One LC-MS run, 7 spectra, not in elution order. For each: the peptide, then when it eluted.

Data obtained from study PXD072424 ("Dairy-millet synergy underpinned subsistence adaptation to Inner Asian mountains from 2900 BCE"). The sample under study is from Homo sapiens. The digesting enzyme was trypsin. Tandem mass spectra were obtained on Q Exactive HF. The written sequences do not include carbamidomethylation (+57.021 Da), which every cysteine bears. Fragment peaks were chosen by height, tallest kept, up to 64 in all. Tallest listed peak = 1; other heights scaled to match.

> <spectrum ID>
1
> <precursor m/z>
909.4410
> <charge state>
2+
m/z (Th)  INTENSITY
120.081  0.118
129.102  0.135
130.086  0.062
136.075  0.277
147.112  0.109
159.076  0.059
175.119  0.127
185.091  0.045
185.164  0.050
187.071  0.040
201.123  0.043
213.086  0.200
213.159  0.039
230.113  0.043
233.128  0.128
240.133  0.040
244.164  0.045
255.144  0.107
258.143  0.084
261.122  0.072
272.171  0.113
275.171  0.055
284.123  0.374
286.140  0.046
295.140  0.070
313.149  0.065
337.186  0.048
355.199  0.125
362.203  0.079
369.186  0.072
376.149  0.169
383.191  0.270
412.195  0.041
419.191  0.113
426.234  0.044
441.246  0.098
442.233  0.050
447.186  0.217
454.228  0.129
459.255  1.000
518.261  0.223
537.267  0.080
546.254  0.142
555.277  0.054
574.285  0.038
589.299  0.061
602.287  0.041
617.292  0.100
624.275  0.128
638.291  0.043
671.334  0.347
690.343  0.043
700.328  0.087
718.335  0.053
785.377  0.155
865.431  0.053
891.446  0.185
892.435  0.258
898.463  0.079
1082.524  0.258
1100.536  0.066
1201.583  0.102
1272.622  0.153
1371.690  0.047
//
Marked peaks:
y_1 147.11
y_2 275.17
y_3 362.20
y_4 459.26
y_5 574.29
y_6 671.33
y_7 785.38
y_8 898.46
y_9 1100.54
y_10 1201.58
y_11 1272.62
y_12 1371.69
b_2 261.12
b_3 376.15
b_4 447.19
b_5 546.25
b_6 617.29
b_7 718.34
y_1-H2O 129.10
y_1-NH3 130.09
y_2-NH3 258.14
y_4-H2O 441.25
y_4-NH3 442.23
y_9-H2O 1082.52
b_7-H2O 700.33
a_2 233.13
a_4 419.19
a_5 518.26
a_6 589.30
a_7 690.34
internal-DA-CO 159.08
internal-PS 185.09
internal-DA 187.07
internal-PD 213.09
internal-PDA 284.12
internal-DAV 286.14
internal-PSQ-H2O 295.14
internal-PSQ 313.15
internal-PDAV 383.19
internal-PDAVA 454.23
internal-PDAVAT 555.28
immonium Y 136.08
Peptide candidates:
  YPDAVATW(ox)LNPDPSQK	90%
tR = 43.9 min

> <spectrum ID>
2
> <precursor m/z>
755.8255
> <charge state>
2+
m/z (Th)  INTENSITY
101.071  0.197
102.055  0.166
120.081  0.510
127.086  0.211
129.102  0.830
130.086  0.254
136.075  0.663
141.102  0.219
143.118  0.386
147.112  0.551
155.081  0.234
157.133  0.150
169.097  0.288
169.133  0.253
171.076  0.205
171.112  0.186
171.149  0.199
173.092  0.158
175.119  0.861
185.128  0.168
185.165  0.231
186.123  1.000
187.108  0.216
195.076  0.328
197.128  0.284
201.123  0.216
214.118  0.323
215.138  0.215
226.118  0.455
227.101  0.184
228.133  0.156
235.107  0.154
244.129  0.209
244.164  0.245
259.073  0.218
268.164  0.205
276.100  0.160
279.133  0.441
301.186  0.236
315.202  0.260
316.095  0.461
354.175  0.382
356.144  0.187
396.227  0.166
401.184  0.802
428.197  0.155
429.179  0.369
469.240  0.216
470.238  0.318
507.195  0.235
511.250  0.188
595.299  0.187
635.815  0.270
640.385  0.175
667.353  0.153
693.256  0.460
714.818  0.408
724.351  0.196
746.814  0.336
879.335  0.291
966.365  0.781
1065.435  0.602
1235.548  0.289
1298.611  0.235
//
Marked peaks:
y_1 175.12
y_4 507.20
y_6 693.26
y_7 879.34
y_8 966.37
y_9 1065.44
y_11 1235.55
b_2 276.10
b_2-NH3 259.07
b_3-NH3 316.10
b_4-H2O 428.20
b_4-NH3 429.18
a_1 101.07
prec-H2O++ 746.81
immonium E 102.06
Peptide candidates:
  QM(ox)GIVSWGEGCDR	99%
tR = 37.7 min

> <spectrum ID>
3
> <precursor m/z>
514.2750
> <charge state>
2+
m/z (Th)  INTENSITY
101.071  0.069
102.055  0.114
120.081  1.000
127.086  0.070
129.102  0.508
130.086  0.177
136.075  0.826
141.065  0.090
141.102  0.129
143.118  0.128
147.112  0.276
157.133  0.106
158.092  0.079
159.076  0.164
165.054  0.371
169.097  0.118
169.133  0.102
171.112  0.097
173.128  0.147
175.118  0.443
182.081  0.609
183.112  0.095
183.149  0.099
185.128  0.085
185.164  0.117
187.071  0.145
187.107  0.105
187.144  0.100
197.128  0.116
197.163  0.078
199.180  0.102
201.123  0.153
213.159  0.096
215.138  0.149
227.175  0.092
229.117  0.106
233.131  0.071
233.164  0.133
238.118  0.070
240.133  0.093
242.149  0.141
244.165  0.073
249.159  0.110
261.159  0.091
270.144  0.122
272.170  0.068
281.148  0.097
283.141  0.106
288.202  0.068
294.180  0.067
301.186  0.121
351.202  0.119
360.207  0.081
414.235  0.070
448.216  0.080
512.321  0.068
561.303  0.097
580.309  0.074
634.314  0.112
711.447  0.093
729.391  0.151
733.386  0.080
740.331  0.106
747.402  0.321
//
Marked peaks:
y_1 182.08
y_2 281.15
b_2 229.12
b_4 414.24
b_5 561.30
b_7 747.40
b_7-H2O 729.39
a_2 201.12
internal-DGKF 448.22
immonium F 120.08
immonium Y 136.08
Peptide candidates:
  LDGKFSVVY	98%
tR = 42.5 min

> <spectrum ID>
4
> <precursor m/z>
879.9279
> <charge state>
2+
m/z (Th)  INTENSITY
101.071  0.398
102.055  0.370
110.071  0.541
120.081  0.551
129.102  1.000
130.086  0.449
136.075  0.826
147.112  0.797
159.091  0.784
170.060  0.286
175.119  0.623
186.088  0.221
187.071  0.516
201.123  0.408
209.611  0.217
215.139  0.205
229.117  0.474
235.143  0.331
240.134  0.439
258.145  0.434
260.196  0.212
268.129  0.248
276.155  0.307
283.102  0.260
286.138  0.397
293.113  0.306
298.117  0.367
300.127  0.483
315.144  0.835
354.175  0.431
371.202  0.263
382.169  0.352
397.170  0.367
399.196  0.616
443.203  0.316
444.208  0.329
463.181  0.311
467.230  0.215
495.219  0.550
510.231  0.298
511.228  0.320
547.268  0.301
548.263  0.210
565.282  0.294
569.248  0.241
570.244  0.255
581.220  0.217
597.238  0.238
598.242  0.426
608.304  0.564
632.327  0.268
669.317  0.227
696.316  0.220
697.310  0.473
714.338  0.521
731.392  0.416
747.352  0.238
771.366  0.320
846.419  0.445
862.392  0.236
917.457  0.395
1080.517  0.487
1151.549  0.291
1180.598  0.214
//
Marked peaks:
y_1 147.11
y_2 276.16
y_5 632.33
y_6 747.35
y_9 1151.55
b_2 229.12
b_4 495.22
b_5 608.30
b_6 771.37
y_1-H2O 129.10
y_1-NH3 130.09
y_2-H2O 258.15
a_2 201.12
immonium Q 101.07
immonium E 102.06
immonium H 110.07
immonium Y 136.08
Peptide candidates:
  N(deam)LEHLYLQN(deam)NEIEK	90%
tR = 44.8 min

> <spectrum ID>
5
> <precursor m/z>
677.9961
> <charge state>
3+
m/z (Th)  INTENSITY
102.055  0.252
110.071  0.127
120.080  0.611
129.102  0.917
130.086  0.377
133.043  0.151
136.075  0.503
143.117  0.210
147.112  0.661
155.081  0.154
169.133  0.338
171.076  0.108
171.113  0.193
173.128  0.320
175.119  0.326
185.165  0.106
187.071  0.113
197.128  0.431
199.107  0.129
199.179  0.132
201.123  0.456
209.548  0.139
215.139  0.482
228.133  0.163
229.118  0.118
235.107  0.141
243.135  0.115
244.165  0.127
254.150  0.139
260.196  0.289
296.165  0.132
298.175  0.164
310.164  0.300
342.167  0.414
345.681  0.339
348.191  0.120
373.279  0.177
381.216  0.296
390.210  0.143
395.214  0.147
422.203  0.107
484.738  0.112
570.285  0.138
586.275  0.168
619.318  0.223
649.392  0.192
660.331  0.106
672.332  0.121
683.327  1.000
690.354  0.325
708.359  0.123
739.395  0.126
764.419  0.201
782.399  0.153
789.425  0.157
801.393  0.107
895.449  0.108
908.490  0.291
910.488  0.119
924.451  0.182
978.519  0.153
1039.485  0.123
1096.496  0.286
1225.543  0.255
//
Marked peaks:
y_1 147.11
y_2 260.20
y_3 373.28
y_5 649.39
y_6 764.42
y_7 924.45
y_8 1039.49
y_9 1096.50
y_10 1225.54
b_2 243.14
b_6 708.36
y_1-H2O 129.10
y_1-NH3 130.09
b_5-H2O 619.32
b_5-H2O++ 310.16
b_6-H2O 690.35
b_6-H2O++ 345.68
b_7-H2O 789.43
b_7-H2O++ 395.21
a_1 102.06
a_2 215.14
immonium H 110.07
immonium F 120.08
immonium C(cam) 133.04
Peptide candidates:
  Q(deam)LKEHAVEGDCDFQ(deam)LLK	95%
tR = 37.7 min

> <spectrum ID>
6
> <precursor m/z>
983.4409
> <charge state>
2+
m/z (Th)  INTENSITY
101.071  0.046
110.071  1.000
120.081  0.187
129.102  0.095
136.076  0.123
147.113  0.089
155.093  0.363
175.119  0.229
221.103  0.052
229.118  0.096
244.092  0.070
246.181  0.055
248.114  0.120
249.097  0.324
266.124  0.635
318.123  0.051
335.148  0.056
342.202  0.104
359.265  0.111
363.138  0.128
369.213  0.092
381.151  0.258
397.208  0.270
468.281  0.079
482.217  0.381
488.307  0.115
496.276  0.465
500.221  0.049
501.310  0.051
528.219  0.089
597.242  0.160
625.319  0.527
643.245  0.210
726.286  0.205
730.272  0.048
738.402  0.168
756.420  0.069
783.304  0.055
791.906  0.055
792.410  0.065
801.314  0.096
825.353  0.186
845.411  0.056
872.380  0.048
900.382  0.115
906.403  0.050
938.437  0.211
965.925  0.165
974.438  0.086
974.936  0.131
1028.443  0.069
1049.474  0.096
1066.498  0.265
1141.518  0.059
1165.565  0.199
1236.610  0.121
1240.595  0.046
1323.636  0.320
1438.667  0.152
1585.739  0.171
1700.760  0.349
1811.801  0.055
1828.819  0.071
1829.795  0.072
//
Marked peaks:
y_1 175.12
y_2 335.15
y_3 482.22
y_4 597.24
y_5 726.29
y_6 825.35
y_7 938.44
y_8 1066.50
y_9 1165.57
y_10 1236.61
y_11 1323.64
y_12 1438.67
y_13 1585.74
y_14 1700.76
y_15 1828.82
b_2 266.12
b_3 381.15
b_4 528.22
b_5 643.25
b_6 730.27
b_7 801.31
b_8 900.38
b_9 1028.44
b_10 1141.52
b_11 1240.60
y_2-NH3 318.12
y_8-NH3 1049.47
y_15-NH3 1811.80
y_15-NH3++ 906.40
b_2-H2O 248.11
b_2-NH3 249.10
b_3-H2O 363.14
b_7-H2O 783.30
a_4 500.22
prec-H2O++ 974.44
prec-NH3++ 974.94
internal-VE 229.12
internal-QD 244.09
internal-LVE 342.20
immonium Q 101.07
immonium H 110.07
immonium F 120.08
Peptide candidates:
  HQDFN(deam)SAVQLVEN(deam)FCR	99%
tR = 53.9 min

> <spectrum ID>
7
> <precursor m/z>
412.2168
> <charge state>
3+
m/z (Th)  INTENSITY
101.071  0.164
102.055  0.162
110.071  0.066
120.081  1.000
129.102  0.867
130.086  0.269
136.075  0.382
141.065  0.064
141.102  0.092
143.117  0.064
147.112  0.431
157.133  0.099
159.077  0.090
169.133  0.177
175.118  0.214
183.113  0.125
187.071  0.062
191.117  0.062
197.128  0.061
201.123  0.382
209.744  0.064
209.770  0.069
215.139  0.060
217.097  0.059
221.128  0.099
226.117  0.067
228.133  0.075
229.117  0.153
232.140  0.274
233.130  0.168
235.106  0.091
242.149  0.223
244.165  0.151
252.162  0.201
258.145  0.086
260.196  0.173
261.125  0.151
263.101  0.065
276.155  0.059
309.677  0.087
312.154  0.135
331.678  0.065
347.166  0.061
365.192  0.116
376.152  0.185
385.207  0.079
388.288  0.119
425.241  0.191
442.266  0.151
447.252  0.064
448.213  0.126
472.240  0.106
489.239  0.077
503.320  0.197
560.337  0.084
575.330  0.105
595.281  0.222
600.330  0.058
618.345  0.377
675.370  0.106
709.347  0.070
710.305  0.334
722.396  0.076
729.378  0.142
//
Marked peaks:
y_1 147.11
y_2 260.20
y_3 388.29
y_4 503.32
y_4++ 252.16
y_5 618.35
y_5++ 309.68
b_2 261.13
b_3 376.15
b_4 489.24
y_1-H2O 129.10
y_1-NH3 130.09
y_6-NH3 729.38
y_6-NH3++ 365.19
b_2-CH4SO 197.13
b_3-CH4SO 312.15
b_4-CH4SO 425.24
a_2 233.13
internal-N(deam)N(deam)KI 472.24
immonium Q 101.07
Peptide candidates:
  M(ox)LDLQN(deam)N(deam)KIK	99%
tR = 29.4 min